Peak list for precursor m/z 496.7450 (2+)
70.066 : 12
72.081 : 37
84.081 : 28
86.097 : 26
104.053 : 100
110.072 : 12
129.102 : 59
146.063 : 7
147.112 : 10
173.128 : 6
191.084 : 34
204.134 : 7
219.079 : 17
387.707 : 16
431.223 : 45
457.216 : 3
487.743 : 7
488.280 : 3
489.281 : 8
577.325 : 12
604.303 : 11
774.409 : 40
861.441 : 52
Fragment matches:
  84.081 K-NH3 immonium
  86.097 L/I immonium
  104.053 M immonium
  129.102 y1-H2O
  147.112 y1
  191.084 a2
  204.134 y2
  219.079 b2
  387.707 y7(2+)
  431.223 y8(2+)
  487.743 prec-H2O(2+)
  489.281 y4
  604.303 y5
  774.409 y7
  861.441 y8
Possible identities:
- MSGLDREGK	almost certain, 99%
PTMs: none
Chemical formula: C39H69N13O15S
Calculated mass: 991.4757 Da
Precursor mass error: -0.2 ppm
Explained intensity: 83%
Bond coverage: 6 of 8
Organism: Pseudomonas putida
Residues the ladder does not order: G3-L4, R6-E7

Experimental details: Organism of origin: Pseudomonas putida KT2440. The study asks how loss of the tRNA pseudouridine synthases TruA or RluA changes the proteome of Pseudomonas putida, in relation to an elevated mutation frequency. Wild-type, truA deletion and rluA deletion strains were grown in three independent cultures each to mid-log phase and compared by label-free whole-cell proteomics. Recorded for this sample: strain: PaW85 (KT2440 isogenic); material: whole cells; genotype: truA deletion; medium: M9 glucose + casamino acids; time: mid-log phase. Digestion: trypsin. The spectra were recorded on LTQ Orbitrap XL.